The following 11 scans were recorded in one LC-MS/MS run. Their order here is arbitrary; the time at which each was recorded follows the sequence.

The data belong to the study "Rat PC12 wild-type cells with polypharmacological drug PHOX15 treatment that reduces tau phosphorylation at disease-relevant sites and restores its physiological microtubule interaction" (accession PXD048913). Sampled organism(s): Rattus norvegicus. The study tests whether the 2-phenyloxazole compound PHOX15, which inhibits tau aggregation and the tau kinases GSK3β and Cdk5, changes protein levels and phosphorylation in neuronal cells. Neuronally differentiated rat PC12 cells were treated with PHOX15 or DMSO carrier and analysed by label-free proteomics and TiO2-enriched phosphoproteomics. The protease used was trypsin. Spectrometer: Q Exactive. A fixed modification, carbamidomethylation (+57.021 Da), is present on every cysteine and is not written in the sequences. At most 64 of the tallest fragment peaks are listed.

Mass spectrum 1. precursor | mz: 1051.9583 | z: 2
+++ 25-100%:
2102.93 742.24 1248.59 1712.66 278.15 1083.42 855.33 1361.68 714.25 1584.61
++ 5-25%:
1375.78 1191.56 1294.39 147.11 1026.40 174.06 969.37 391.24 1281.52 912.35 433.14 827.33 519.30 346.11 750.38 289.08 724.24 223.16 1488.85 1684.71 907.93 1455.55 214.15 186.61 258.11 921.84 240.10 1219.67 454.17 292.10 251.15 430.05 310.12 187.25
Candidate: [Acetyl]-MDGSGDHLGGGGPTSSEQIMK
ID confidence: 0.99
Other candidates: none found
Labelled peaks: 147.11 is y1, 174.06 is b1, 223.16 is int. HL-CO, 240.10 is int. EQ-H2O, 251.15 is int. HL, 258.11 is int. EQ, 278.15 is y2, 289.08 is b2, 346.11 is b3, 391.24 is y3, 433.14 is b4, 519.30 is y4, 714.25 is a7, 724.24 is b7-H2O, 742.24 is b7, 827.33 is a8, 855.33 is b8, 907.93 is y19²⁺, 912.35 is b9, 969.37 is b10, 1026.40 is b11, 1083.42 is b12, 1191.56 is y12, 1248.59 is y13, 1281.52 is b14, 1361.68 is y14, 1584.61 is b17, 1712.66 is b18
Elution time: 89.1 minutes

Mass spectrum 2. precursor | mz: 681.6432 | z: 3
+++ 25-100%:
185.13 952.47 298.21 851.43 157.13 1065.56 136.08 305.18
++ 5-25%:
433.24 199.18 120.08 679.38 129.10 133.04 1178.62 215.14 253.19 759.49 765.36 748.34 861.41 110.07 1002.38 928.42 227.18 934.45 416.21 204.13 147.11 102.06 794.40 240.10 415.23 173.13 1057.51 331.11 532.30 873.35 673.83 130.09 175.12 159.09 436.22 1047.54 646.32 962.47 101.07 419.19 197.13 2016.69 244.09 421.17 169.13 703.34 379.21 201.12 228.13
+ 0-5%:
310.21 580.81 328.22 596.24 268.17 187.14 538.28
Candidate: QLHWAEYIENYCMGTK
ID confidence: 0.99
Other candidates: none found
Labelled peaks: 101.07 is a1, 102.06 is imm(E), 110.07 is imm(H), 129.10 is y1-H2O, 130.09 is y1-NH3, 133.04 is imm(C(cam)), 136.08 is imm(Y), 147.11 is y1, 159.09 is imm(W), 305.18 is y3, 379.21 is b3, 419.19 is y4-NH3, 436.22 is y4, 596.24 is y5, 748.34 is b6-NH3, 765.36 is b6, 873.35 is y7, 928.42 is b7, 1002.38 is y8
Probably mixed in: ALLLTGDFVQTGK, 2+, precursor 681.89. Ions: 185.13 is b2, 204.13 is y2, 298.21 is b3, 433.24 is y4, 532.30 is y5, 794.40 is y7, 952.47 is y9
Elution time: 103.5 minutes

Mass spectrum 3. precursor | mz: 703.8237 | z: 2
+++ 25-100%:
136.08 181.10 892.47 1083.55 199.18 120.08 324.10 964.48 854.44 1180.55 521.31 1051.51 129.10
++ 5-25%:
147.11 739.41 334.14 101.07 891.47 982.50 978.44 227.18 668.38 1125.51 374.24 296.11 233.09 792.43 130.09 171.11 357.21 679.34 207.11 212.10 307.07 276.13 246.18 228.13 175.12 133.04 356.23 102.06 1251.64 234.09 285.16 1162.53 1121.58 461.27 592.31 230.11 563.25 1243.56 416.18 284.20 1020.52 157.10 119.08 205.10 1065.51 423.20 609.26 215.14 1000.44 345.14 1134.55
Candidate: YCTQDAFFQVK
ID confidence: 0.99
Other candidates: none found
Labelled peaks: 101.07 is imm(Q), 120.08 is imm(F), 129.10 is y1-H2O, 130.09 is y1-NH3, 133.04 is imm(C(cam)), 136.08 is imm(Y), 147.11 is y1, 212.10 is int. TQ-H2O, 228.13 is int. QV, 230.11 is int. TQ, 246.18 is y2, 276.13 is int. FQ, 296.11 is a2, 324.10 is b2, 334.14 is int. DAF, 345.14 is int. TQD, 356.23 is y3-H2O, 357.21 is y3-NH3, 374.24 is y3, 416.18 is int. TQDA, 423.20 is int. FFQ, 521.31 is y4, 668.38 is y5, 739.41 is y6, 854.44 is y7, 982.50 is y8, 1083.55 is y9
Elution time: 93.6 minutes

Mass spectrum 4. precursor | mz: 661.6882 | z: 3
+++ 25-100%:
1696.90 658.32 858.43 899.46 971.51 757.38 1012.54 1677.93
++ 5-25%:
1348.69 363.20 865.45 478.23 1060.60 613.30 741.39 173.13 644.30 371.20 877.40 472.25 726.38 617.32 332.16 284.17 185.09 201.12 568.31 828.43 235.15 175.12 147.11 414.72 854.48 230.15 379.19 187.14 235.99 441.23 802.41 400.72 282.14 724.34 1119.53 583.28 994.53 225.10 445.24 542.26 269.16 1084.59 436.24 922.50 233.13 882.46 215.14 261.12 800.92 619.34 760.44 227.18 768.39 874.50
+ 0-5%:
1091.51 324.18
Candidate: GTKPPSPYAILTVGETSHK
ID confidence: 0.99
Other candidates: none found
Labelled peaks: 147.11 is y1, 173.13 is int. TV-CO, 185.09 is int. PS, 187.14 is int. LT-CO, 201.12 is int. TV, 215.14 is int. LT, 225.10 is int. SH, 227.18 is int. IL, 230.15 is int. TK, 233.13 is int. PY-CO, 261.12 is int. PY, 269.16 is b3-H2O, 282.14 is int. PPS, 284.17 is y2, 324.18 is b7-H2O²⁺, 332.16 is int. PYA, 371.20 is y3, 379.19 is y7²⁺, 414.72 is b8²⁺, 441.23 is b9-H2O²⁺, 445.24 is int. PYAI, 472.25 is y4, 542.26 is int. PPSPY, 568.31 is b6, 583.28 is y5-H2O, 658.32 is y6, 757.38 is y7, 828.43 is b8, 858.43 is y8, 899.46 is b9, 971.51 is y9, 994.53 is b10-H2O, 1012.54 is b10, 1084.59 is y10, 1696.90 is y16
Elution time: 83.9 minutes

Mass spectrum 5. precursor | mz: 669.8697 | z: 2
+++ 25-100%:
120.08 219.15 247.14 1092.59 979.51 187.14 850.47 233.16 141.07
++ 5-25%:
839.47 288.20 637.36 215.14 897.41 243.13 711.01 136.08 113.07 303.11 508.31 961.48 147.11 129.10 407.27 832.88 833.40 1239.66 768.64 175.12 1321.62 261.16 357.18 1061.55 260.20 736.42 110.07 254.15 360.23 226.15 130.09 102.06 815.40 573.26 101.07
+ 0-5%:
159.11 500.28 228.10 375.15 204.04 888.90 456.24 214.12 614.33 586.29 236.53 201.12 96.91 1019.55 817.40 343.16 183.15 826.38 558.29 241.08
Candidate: VFLENVETFIK
ID confidence: 0.99
Other candidates: none found
Labelled peaks: 102.06 is imm(E), 120.08 is imm(F), 129.10 is y1-H2O, 130.09 is y1-NH3, 147.11 is y1, 214.12 is int. NV, 215.14 is int. LE-CO, 219.15 is a2, 233.16 is int. FL-CO, 243.13 is int. LE, 247.14 is b2, 260.20 is y2, 261.16 is int. FL, 343.16 is int. ENV, 357.18 is int. LEN, 360.23 is b3, 407.27 is y3, 456.24 is int. LENV, 508.31 is y4, 586.29 is b5-NH3, 637.36 is y5, 736.42 is y6, 850.47 is y7, 979.51 is y8, 1092.59 is y9, 1239.66 is y10
Elution time: 113.5 minutes

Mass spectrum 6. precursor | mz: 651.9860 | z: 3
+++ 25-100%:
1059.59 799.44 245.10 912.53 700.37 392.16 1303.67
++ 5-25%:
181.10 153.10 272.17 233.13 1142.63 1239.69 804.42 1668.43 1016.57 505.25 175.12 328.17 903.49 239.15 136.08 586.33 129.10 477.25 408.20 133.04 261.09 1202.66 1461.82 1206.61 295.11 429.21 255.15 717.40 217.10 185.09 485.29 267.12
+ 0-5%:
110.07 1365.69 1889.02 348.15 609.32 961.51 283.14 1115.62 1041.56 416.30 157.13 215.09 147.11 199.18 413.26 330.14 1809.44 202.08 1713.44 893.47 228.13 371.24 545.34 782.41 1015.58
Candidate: EMACPYSVLVSGDIKER
ID confidence: 0.99
Other candidates: none found
Labelled peaks: 133.04 is imm(C(cam)), 136.08 is imm(Y), 175.12 is y1, 261.09 is b2, 545.34 is y4, 700.37 is y6-NH3, 717.40 is y6, 804.42 is y7, 903.49 is y8, 1016.57 is y9, 1202.66 is y11
Probably mixed in: PM[Oxidation]FIVNTNVPR, 2+, precursor 652.34. Ions: 245.10 is b2, 272.17 is y2, 371.24 is y3, 392.16 is b3, 485.29 is y4, 505.25 is b4, 586.33 is y5, 799.44 is y7, 912.53 is y8, 1059.59 is y9
Elution time: 95.1 minutes

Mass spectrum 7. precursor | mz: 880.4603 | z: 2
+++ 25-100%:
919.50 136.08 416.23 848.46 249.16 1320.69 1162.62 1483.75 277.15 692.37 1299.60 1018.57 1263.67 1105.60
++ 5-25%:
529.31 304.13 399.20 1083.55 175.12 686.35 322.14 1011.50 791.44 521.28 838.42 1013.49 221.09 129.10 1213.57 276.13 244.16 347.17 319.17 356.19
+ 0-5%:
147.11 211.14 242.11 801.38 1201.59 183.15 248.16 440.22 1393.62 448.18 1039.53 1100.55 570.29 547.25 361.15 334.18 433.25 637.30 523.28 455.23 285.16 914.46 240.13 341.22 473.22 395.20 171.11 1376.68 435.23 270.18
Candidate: YLYGTGSVAGVYLPGSR
ID confidence: 0.90
Other candidates: none found
Labelled peaks: 136.08 is imm(Y), 171.11 is int. VA, 175.12 is y1, 183.15 is int. LP-CO, 211.14 is int. LP, 221.09 is int. YG, 242.11 is int. PGS, 249.16 is a2, 277.15 is b2, 304.13 is int. YGT-H2O, 319.17 is y3, 322.14 is int. YGT, 334.18 is int. LYG, 399.20 is y4-NH3, 416.23 is y4, 435.23 is int. LYGT, 440.22 is b3, 529.31 is y5, 637.30 is b6-H2O, 692.37 is y6, 791.44 is y7, 848.46 is y8, 919.50 is y9, 1018.57 is y10, 1105.60 is y11, 1162.62 is y12, 1263.67 is y13, 1320.69 is y14, 1483.75 is y15
Elution time: 105.2 minutes

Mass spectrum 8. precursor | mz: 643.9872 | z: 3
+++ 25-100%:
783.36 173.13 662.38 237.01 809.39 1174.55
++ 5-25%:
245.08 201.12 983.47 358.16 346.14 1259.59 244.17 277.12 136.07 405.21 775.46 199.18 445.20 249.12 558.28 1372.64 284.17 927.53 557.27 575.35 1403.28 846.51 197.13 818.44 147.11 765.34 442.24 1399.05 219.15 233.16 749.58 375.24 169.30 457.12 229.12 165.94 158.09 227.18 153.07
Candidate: SLEDLIFESLPEDASHK
ID confidence: 0.99
Other candidates: none found
Labelled peaks: 147.11 is y1, 173.13 is a2, 199.18 is int. LI-CO, 201.12 is b2, 227.18 is int. LI, 229.12 is int. DL, 245.08 is int. ED, 249.12 is int. FE-CO, 277.12 is int. FE, 284.17 is y2, 358.16 is int. LED, 442.24 is y4, 445.20 is b4, 557.27 is y5, 558.28 is b5, 765.34 is y7-H2O, 783.36 is y7, 818.44 is b7, 983.47 is y9, 1259.59 is y11
Elution time: 120.7 minutes

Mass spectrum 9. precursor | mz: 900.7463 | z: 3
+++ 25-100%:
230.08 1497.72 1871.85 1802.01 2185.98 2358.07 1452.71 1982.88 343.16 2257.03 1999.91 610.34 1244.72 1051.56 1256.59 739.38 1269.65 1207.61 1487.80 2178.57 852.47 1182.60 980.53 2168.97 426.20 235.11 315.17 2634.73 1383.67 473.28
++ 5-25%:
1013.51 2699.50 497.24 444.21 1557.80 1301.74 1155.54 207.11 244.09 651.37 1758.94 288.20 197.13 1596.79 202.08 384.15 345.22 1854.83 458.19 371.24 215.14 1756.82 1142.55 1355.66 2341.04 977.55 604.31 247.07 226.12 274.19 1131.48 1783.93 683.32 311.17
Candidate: NDITAWQDCVNNSMAQLEHQAVR
ID confidence: 0.99
Other candidates: none found
Labelled peaks: 197.13 is int. IT-H2O, 202.08 is a2, 215.14 is int. IT, 230.08 is b2, 244.09 is int. QD, 274.19 is y2, 315.17 is a3, 343.16 is b3, 345.22 is y3, 426.20 is b4-H2O, 444.21 is b4, 473.28 is y4, 497.24 is b5-H2O, 610.34 is y5, 683.32 is b6-H2O, 739.38 is y6, 852.47 is y7, 980.53 is y8, 1051.56 is y9, 1182.60 is y10, 1269.65 is y11, 1383.67 is y12, 1497.72 is y13, 1596.79 is y14, 1756.82 is y15, 1854.83 is y16-NH3, 1871.85 is y16, 1982.88 is y17-NH3, 1999.91 is y17, 2168.97 is y18-NH3, 2185.98 is y18, 2257.03 is y19, 2341.04 is y20-NH3, 2358.07 is y20
Probably mixed in: AYLPVNESFGFTADLR, 2+, precursor 900.45. Ions: 235.11 is b2, 288.20 is y2, 1013.51 is y9, 1142.55 is y10, 1256.59 is y11, 1355.66 is y12, 1452.71 is y13
Elution time: 116.9 minutes

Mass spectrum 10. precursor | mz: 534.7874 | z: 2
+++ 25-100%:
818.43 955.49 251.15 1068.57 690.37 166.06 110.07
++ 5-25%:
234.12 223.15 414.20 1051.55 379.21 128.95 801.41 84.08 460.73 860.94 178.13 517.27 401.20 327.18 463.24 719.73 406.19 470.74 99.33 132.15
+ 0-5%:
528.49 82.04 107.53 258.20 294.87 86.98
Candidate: LHQNICRK
ID confidence: 0.90
Other candidates: none found
Labelled peaks: 84.08 is imm(K-NH3), 110.07 is imm(H), 223.15 is a2, 251.15 is b2, 379.21 is b3, 401.20 is y6-NH3²⁺, 463.24 is y3, 690.37 is y5, 801.41 is y6-NH3, 818.43 is y6, 955.49 is y7, 1068.57 is prec
Elution time: 32.5 minutes

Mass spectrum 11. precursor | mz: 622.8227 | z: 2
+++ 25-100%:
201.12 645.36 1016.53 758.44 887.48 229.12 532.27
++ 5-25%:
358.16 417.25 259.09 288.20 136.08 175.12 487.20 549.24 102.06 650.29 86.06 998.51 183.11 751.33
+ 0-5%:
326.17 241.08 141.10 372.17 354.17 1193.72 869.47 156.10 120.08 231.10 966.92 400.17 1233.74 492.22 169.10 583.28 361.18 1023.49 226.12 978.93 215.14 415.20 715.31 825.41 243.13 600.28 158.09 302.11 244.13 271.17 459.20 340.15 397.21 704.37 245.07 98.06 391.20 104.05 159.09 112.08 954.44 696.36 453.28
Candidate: DIEEIIDELR
ID confidence: 0.99
Other candidates: none found
Labelled peaks: 102.06 is imm(E), 158.09 is y1-NH3, 175.12 is y1, 201.12 is a2, 215.14 is int. IE-CO, 229.12 is b2, 231.10 is int. EE-CO, 241.08 is int. EE-H2O, 243.13 is int. IE, 245.07 is int. DE, 259.09 is int. EE, 271.17 is y2-NH3, 288.20 is y2, 340.15 is b3-H2O, 354.17 is int. IEE-H2O, 358.16 is b3, 372.17 is int. IEE, 417.25 is y3, 459.20 is a4, 487.20 is b4, 532.27 is y4, 600.28 is b5, 645.36 is y5, 758.44 is y6, 869.47 is y7-H2O, 887.48 is y7, 998.51 is y8-H2O, 1016.53 is y8
Probably mixed in: APIDWIEEYTTGMADR, 3+, precursor 623.29. Ions: 169.10 is b2, 361.18 is y3, 397.21 is b4, 492.22 is y4, 549.24 is y5, 583.28 is b5, 650.29 is y6, 825.41 is b7
Elution time: 127.9 minutes